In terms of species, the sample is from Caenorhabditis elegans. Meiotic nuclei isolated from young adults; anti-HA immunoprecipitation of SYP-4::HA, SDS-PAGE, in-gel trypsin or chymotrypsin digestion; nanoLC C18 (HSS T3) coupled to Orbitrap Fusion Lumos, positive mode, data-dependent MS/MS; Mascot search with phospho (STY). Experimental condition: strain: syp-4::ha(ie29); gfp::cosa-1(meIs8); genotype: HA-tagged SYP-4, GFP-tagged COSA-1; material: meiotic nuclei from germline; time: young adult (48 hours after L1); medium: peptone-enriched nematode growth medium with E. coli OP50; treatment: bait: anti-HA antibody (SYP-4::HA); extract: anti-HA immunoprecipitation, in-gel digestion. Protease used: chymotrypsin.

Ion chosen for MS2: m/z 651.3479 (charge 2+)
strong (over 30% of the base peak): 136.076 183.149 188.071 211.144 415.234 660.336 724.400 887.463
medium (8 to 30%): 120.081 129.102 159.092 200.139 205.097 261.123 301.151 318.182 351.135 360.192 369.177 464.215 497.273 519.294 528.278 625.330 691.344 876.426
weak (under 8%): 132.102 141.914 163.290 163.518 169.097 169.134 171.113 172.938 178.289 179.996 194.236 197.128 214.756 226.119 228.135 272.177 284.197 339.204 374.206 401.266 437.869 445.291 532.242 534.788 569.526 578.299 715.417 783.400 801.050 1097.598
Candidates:
- NIKGDPVYPIW (very high)
Error: -0.3 ppm | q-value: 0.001 | From protein: 39S ribosomal protein L1, mitochondrial (mrpl-1, Q7KPW7) | Residues: 265-275 | Organism: Caenorhabditis elegans | Observed mass: 1300.681 Da | Stretches of unproven order: N1-I2, K3-D5
Peaks accounted for: 205.097 -> y1, 318.182 -> y2, 415.234 -> y3, 578.299 -> y4, 228.135 -> b2, 528.278 -> b5, 625.330 -> b6, 724.400 -> b7, 887.463 -> b8, 1097.598 -> b10, 339.204 -> b3-NH3, 200.139 -> a2, 169.134 -> internal-PV-CO, 183.149 -> internal-PI-CO, 197.128 -> internal-PV, 211.144 -> internal-PI, 261.123 -> internal-YP, 301.151 -> internal-KGD, 360.192 -> internal-PVY, 369.177 -> internal-GDPV, 374.206 -> internal-YPI, 136.076 -> Imm-Y, 159.092 -> Imm-W